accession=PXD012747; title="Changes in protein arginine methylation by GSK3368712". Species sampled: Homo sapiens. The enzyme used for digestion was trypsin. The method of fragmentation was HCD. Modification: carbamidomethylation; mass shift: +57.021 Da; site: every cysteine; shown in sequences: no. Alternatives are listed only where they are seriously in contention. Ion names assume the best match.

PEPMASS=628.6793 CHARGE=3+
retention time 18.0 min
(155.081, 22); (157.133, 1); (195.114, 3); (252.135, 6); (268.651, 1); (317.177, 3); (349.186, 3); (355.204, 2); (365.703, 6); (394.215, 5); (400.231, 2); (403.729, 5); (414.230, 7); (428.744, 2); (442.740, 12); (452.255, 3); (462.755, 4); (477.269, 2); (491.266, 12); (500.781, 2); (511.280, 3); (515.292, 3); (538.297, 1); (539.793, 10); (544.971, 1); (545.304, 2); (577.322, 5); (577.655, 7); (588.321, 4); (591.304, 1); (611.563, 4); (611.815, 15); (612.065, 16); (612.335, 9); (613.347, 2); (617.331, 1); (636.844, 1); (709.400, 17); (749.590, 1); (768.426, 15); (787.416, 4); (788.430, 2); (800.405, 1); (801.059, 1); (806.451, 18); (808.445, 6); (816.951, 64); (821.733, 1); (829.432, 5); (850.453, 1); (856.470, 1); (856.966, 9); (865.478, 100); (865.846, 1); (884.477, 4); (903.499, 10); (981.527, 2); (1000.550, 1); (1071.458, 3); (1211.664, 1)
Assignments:
- 155.081: b2
- 195.114: int. PP
- 252.135: b3
- 349.186: b4
- 355.204: y7++
- 365.703: b8++
- 394.215: b9++
- 400.231: y4-H2O
- 403.729: y8++
- 442.740: b10++
- 452.255: y9++
- 491.266: b11++
- 500.781: y10++
- 515.292: y5
- 539.793: b12++
- 544.971: y17+++
- 545.304: y17+++ iso1
- 577.322: y18+++
- 577.655: y18+++ iso1
- 588.321: b13++
- 636.844: b14++
- 709.400: y7
- 768.426: y16++
- 787.416: b9
- 788.430: y8-H2O
- 806.451: y8
- 808.445: y17-NH3++
- 816.951: y17++
- 856.470: y18-H2O++
- 856.966: y18-NH3++
- 865.478: y18++
- 884.477: b10
- 903.499: y9
- 981.527: b11
- 1000.550: y10
- 1211.664: y13
Peptide call: GPPPPGR[+14.0157]GGPPPPPPPATGR[+14.0157]
Chance of being right: 85%
Modifications: methylation on R7 and methylation on R20
Formula: C86H134N26O22
Theoretical neutral mass: 1883.0166 Da
Mass error: -0.3 ppm
Bond coverage: 12 of 19
From protein: Actin nucleation-promoting factor WAS (WAS, P42768)
Location: 358-377
Observed mass: 1883.016 Da